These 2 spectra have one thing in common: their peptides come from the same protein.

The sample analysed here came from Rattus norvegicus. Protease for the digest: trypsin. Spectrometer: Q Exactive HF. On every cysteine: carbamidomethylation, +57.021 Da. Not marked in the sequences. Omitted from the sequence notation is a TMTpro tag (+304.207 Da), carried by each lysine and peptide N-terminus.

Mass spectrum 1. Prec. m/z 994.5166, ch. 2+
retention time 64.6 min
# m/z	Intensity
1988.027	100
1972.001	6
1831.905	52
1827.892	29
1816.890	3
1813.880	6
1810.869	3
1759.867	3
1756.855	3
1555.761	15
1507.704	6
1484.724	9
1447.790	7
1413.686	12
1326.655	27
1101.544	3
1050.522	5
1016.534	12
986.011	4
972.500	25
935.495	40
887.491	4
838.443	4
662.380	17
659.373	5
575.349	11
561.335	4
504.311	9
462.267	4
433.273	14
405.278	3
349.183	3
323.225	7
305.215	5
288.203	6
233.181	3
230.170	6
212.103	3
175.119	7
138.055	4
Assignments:
175.119  y1
288.203  y2
305.215  tag ion
405.278  a1
433.273  b1
504.311  b2
575.349  b3
659.373  y5
662.380  b4
887.491  b6
972.500  y8
986.011  precursor-NH3^2
1016.534  b7
1101.544  y9
1326.655  y11
1413.686  y12
1484.724  y13
1555.761  y14
1988.027  precursor
Candidates:
- QAASPQEPSELEELR, probability 99%

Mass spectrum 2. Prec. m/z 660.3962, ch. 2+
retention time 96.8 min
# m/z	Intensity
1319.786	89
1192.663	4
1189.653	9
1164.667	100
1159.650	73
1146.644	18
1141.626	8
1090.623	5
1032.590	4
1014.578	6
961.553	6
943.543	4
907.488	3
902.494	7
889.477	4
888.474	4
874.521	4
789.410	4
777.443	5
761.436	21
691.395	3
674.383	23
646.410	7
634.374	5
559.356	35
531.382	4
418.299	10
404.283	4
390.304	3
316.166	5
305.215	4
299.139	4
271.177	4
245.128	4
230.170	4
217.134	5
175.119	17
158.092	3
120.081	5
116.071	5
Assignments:
158.092  y1-NH3
175.119  y1
271.177  y2-NH3
305.215  tag ion
390.304  a1
418.299  b1
531.382  b2
559.356  y5
646.410  b3
674.383  y6
761.436  b4
789.410  y7
874.521  b5
902.494  y8
943.543  b6-H2O
961.553  b6
1014.578  b7-H2O
1032.590  b7
1319.786  precursor
Candidates:
- LLDDLSALR, probability 99%

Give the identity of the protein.
Nuclear mitotic apparatus protein 1 (Numa1, F1LW91).